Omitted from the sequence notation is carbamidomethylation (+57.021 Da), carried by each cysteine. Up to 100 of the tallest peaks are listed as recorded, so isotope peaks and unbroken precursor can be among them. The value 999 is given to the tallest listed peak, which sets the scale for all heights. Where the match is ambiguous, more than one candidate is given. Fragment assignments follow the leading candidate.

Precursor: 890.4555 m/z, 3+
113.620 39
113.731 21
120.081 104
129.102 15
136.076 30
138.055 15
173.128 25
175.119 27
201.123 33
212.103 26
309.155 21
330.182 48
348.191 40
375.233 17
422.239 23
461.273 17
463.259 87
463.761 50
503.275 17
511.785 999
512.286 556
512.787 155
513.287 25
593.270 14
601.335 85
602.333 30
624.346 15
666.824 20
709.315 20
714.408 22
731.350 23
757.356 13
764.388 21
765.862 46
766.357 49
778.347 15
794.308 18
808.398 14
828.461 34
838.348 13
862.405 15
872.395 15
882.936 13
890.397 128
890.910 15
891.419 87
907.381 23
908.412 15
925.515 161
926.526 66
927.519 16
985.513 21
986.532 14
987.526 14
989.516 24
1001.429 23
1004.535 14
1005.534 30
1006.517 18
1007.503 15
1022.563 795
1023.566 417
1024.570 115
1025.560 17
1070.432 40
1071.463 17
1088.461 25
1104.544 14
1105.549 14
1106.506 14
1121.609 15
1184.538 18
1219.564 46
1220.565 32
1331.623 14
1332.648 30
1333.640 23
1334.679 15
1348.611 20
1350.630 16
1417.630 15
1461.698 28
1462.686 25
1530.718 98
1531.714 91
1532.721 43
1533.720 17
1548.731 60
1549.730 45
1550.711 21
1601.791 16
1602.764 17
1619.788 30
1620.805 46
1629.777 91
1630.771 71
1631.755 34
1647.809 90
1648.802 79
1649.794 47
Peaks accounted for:
175.119  y1
375.233  y3
601.335  y5
714.408  y6
828.461  y7
925.515  y8
463.259  y8^2+
1022.563  y9
511.785  y9^2+
1121.609  y10
201.123  b2
348.191  b3
461.273  b4
624.346  b5
989.516  b8
1104.544  b9
1219.564  b10
1332.648  b11
666.824  b11^2+
1461.698  b12
731.350  b12^2+
1548.731  b13
1647.809  b14
1004.535  y9-H2O
1005.534  y9-NH3
503.275  y9-NH3^2+
330.182  b3-H2O
1530.718  b13-H2O
765.862  b13-H2O^2+
766.357  b13-NH3^2+
1629.777  b14-H2O
173.128  a2
1619.788  a14
212.103  internal PN
309.155  internal PPN
422.239  internal PPNL
120.081  immonium F
136.076  immonium Y
463.761  y8^2+ M+1
512.286  y9^2+ M+1
512.787  y9^2+ M+2
513.287  y9^2+ M+3
602.333  y5 M+1
926.526  y8 M+1
1023.566  y9 M+1
1024.570  y9 M+2
1105.549  b9 M+1
1220.565  b10 M+1
1333.640  b11 M+1
1531.714  b13-H2O M+1
1532.721  b13-H2O M+2
1533.720  b13-H2O M+3
1549.730  b13 M+1
1620.805  a14 M+1
1630.771  b14-H2O M+1
1648.802  b14 M+1
1649.794  b14 M+2
Putative peptide: LSFLYLDHN(deam)DLESVPPNLPESLR
ID confidence: almost certain, 98%
Modifications: deamidation on N9
Molecular formula: C121H185N29O39
Calculated mass: 2668.3384 Da
Precursor error: +2.3 ppm
Intensity explained: 84%
Backbone bonds with an ion: 17 of 22
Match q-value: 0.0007
Species: Rattus norvegicus

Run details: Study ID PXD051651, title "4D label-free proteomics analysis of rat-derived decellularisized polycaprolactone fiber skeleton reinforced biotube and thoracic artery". organism=Rattus norvegicus. The study profiles the proteins in two decellularized rat-derived scaffolds to judge their capacity to induce vascular regeneration as vascular grafts. It compares a decellularized polycaprolactone fiber skeleton reinforced biotube with decellularized thoracic artery using label-free proteomics. Experimental condition: material: decellularized polycaprolactone fiber reinforced biotube. Protein cleavage by trypsin. Recorded with HCD fragmentation (instrument: Orbitrap Fusion).